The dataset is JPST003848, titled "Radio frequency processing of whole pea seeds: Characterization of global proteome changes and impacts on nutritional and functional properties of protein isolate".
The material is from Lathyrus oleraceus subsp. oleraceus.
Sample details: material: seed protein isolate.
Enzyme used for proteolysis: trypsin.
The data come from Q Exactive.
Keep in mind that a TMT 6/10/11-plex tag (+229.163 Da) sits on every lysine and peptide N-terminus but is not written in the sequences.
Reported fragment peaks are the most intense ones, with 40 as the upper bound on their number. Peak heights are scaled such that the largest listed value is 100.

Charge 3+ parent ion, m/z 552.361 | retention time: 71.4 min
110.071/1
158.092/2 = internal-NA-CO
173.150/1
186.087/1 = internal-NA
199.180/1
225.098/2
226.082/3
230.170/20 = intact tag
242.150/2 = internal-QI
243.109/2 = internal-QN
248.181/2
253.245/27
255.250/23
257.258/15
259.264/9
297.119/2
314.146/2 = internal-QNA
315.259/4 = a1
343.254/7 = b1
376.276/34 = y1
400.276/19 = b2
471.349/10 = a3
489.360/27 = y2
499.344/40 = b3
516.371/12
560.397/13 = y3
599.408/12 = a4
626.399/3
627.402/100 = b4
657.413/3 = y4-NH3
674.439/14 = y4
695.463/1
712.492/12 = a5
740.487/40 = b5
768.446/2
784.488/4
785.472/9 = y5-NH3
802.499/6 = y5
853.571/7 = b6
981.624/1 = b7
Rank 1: IGVQIIQNALK, 0.99
Elemental formula: C70[13C]8H137N17[15N]2O19
Calculated monoisotopic mass: 1654.0547 Da
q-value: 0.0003
Observed mass: 1654.061 Da